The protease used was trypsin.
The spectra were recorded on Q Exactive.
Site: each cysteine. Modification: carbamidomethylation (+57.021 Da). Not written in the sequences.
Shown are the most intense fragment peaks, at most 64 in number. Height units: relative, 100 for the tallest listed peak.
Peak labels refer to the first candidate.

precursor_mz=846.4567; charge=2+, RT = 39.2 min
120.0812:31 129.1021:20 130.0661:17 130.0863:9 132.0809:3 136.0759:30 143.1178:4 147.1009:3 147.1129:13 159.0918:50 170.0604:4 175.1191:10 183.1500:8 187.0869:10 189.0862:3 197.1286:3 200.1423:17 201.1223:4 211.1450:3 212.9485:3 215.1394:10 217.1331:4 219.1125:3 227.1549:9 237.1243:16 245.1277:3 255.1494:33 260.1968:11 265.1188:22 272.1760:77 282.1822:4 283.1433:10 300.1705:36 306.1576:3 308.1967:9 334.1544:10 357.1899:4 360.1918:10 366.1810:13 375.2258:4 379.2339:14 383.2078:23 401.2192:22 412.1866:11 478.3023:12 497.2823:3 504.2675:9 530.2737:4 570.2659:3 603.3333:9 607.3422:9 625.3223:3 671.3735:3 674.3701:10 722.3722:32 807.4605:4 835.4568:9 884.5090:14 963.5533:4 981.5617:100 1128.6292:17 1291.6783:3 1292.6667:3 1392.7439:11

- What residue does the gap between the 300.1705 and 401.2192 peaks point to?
  The residue matching the gap of 101.0487 is threonine (T), residue mass 101.0477.

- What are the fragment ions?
  y1 +K = 147.11, y2 +L = 260.20, y3 +D = 375.23, y4 +E = 504.27, y5 +V = 603.33, y6 +A = 674.37, y8 +PL = 884.51, y9 +P = 981.56, y10 +F = 1128.63, y11 +Y = 1291.68, y12 +T = 1392.74, b2 +WL = 300.17, b3 +T = 401.22, y1-18 = 129.10, y1-17 = 130.09, y9-18 = 963.55, b3-18 = 383.21, a2 = 272.18, internal-PL-28 = 183.15, internal-LT-18 = 197.13, internal-PL = 211.15, internal-LT = 215.14, internal-FP-28 = 217.13, internal-TY-28 = 237.12, internal-FP = 245.13, internal-TY = 265.12, internal-PLA = 282.18, internal-PPL = 308.20, internal-PPLA = 379.23, internal-TYF = 412.19, internal-PPLAV = 478.30, internal-PPLAVE = 607.34, internal-PLAVED = 625.32, immonium F = 120.08, immonium Y = 136.08, immonium W = 159.09

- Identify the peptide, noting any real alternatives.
  WLTYFPPLAVEDLK
Confidence: very high

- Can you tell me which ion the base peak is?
  Ion y9 is the peak at m/z 981.5617: the last 9 residues (PPLAVEDLK), charge 1+.

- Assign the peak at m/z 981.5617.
  m/z 981.5617 is identified as y9, representing the last 9 residues (PPLAVEDLK), charge 1+.

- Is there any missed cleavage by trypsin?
  No missed sites.

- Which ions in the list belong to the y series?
  y1, y2, y3, y4, y5, y6, y8, y9, y10, y11 and y12.